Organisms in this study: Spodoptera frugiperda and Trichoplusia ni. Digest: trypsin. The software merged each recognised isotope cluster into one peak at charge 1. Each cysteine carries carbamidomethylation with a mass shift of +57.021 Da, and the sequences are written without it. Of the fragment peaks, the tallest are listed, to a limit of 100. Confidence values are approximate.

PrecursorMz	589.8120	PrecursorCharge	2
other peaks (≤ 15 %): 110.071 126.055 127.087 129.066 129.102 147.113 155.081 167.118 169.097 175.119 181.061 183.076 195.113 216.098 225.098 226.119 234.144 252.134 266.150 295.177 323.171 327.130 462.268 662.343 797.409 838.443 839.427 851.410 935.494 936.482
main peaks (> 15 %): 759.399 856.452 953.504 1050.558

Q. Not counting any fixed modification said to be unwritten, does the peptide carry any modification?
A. No, none to report.

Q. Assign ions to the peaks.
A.
mz,ion
175.119,y1
462.268,y4
662.343,y6
759.399,y7
856.452,y8
953.504,y9
1050.558,y10
129.066,b2
226.119,b3
323.171,b4
838.443,y8-H2O
839.427,y8-NH3
935.494,y9-H2O
936.482,y9-NH3
295.177,a4
127.087,int(GP-CO)
155.081,int(GP)
167.118,int(PP-CO)
169.097,int(PA)
195.113,int(PP)
252.134,int(GPP)
266.150,int(PPA)

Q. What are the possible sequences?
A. AGPPPPAETVSR
Conf.: very high, 99%
Other candidates: n/a